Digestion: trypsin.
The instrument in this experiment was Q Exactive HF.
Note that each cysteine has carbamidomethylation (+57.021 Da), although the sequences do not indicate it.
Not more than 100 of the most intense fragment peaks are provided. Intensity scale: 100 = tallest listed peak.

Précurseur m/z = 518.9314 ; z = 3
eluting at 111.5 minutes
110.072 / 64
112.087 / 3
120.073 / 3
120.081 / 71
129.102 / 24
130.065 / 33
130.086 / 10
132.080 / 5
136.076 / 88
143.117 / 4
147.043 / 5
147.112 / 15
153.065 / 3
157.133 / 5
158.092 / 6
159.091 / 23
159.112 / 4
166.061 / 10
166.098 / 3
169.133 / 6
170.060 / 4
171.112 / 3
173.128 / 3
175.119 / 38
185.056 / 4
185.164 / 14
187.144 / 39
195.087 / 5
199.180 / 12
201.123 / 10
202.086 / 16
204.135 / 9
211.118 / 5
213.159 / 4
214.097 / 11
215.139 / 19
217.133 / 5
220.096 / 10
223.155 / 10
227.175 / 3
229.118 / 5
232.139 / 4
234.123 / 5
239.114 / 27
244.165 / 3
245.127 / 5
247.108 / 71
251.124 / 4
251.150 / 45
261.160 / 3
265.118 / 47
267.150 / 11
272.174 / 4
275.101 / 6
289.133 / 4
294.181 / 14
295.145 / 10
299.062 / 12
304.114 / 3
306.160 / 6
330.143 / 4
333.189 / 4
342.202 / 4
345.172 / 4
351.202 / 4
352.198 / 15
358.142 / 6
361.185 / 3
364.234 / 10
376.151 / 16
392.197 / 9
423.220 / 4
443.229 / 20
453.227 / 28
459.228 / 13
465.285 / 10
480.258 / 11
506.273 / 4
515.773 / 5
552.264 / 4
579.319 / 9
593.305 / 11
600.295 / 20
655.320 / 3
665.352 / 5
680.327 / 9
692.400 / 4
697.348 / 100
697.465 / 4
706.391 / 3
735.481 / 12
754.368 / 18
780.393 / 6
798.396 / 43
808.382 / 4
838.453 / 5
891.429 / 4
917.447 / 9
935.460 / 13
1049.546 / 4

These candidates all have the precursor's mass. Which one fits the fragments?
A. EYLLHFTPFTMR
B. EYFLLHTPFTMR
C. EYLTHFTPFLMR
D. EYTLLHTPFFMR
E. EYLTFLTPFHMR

D: EYTLLHTPFFMR. Match counts for b and y ions: 2 for A, 2 for B, 2 for C, 7 for D and 2 for E.

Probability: 0.99
Interpreted peaks:
| m/z | ion |
|---|---|
| 110.072 | Imm-H |
| 112.087 | Imm-R-NH3 |
| 120.081 | Imm-F |
| 136.076 | Imm-Y |
| 158.092 | y1-NH3 |
| 175.119 | y1 |
| 187.144 | int(TL-CO) |
| 199.180 | int(LL-CO) |
| 211.118 | int(HT-CO) |
| 215.139 | int(TL) |
| 217.133 | int(PF-CO) |
| 223.155 | int(LH-CO) |
| 227.175 | int(LL) |
| 239.114 | int(HT) |
| 245.127 | int(PF) |
| 251.150 | int(LH) |
| 265.118 | a2 |
| 267.150 | int(FF-CO) |
| 275.101 | b2-H2O |
| 289.133 | y2-NH3 |
| 295.145 | int(FF) |
| 306.160 | y2 |
| 352.198 | int(LHT) |
| 364.234 | int(LLH) |
| 376.151 | b3-H2O |
| 392.197 | int(PFF) |
| 453.227 | y3 |
| 459.228 | y7-H2O++ |
| 515.773 | y8-H2O++ |
| 600.295 | y4 |
| 680.327 | y5-NH3 |
| 697.348 | y5 |
| 780.393 | y6-H2O |
| 798.396 | y6 |
| 917.447 | y7-H2O |
| 935.460 | y7 |